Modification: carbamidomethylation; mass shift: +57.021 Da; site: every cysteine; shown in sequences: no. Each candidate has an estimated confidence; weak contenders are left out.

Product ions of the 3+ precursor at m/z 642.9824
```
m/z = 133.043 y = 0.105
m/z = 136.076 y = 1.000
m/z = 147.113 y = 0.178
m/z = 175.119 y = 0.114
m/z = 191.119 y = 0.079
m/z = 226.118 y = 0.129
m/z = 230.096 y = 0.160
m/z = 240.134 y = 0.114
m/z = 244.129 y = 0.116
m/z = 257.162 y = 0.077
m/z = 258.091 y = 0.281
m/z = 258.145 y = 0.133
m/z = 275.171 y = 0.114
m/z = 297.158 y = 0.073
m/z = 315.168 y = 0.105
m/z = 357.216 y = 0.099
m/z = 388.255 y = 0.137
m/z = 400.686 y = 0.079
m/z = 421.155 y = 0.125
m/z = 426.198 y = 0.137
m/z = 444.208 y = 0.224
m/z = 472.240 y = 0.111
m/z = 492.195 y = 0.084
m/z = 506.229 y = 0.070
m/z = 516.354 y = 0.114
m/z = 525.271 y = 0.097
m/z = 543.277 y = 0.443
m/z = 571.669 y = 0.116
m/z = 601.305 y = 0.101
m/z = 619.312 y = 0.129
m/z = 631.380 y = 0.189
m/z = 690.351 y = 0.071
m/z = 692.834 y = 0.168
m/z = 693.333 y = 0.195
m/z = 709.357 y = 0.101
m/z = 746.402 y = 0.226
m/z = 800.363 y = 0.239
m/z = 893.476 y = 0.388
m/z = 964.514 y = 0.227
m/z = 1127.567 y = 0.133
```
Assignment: ADKEVPCYAFDDKLQK, 0.99
PTMs: only the fixed ones; Mass error: +3.1 ppm; Protein match: Cation-independent mannose-6-phosphate receptor (Igf2r, Q07113); Residues: 163-178; Protein's organism: Mus musculus; Order not fixed by the main ion series: A1-K3, P6-C7
Identified fragments:
```
m/z = 133.043 y = 0.105 ion = immonium C(cam)
m/z = 136.076 y = 1.000 ion = immonium Y
m/z = 147.113 y = 0.178 ion = y1
m/z = 175.119 y = 0.114 ion = ?
m/z = 191.119 y = 0.079 ion = ?
m/z = 226.118 y = 0.129 ion = ?
m/z = 230.096 y = 0.160 ion = internal PC-CO
m/z = 240.134 y = 0.114 ion = ?
m/z = 244.129 y = 0.116 ion = internal DK
m/z = 257.162 y = 0.077 ion = y2-H2O
m/z = 258.091 y = 0.281 ion = internal PC
m/z = 258.145 y = 0.133 ion = y2-NH3
m/z = 275.171 y = 0.114 ion = y2
m/z = 297.158 y = 0.073 ion = b3-H2O
m/z = 315.168 y = 0.105 ion = b3
m/z = 357.216 y = 0.099 ion = internal KEV
m/z = 388.255 y = 0.137 ion = y3
m/z = 400.686 y = 0.079 ion = b7(2+)
m/z = 421.155 y = 0.125 ion = internal PCY
m/z = 426.198 y = 0.137 ion = b4-H2O
m/z = 444.208 y = 0.224 ion = b4
m/z = 472.240 y = 0.111 ion = internal DKEV
m/z = 492.195 y = 0.084 ion = internal PCYA
m/z = 506.229 y = 0.070 ion = internal FDDK
m/z = 516.354 y = 0.114 ion = y4
m/z = 525.271 y = 0.097 ion = b5-H2O
m/z = 543.277 y = 0.443 ion = b5
m/z = 571.669 y = 0.116 ion = ?
m/z = 601.305 y = 0.101 ion = ?
m/z = 619.312 y = 0.129 ion = ?
m/z = 631.380 y = 0.189 ion = y5
m/z = 690.351 y = 0.071 ion = ?
m/z = 692.834 y = 0.168 ion = y11(2+)
m/z = 693.333 y = 0.195 ion = y11(2+) iso1
m/z = 709.357 y = 0.101 ion = ?
m/z = 746.402 y = 0.226 ion = y6
m/z = 800.363 y = 0.239 ion = b7
m/z = 893.476 y = 0.388 ion = y7
m/z = 964.514 y = 0.227 ion = y8
m/z = 1127.567 y = 0.133 ion = y9
```

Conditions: The sample was prepared from Mus musculus. The sample: strain: GAN-KP gastric cancer cells; material: extracellular vesicles from conditioned medium. Proteins were cut into peptides with trypsin. The mass spectrometer was Q Exactive.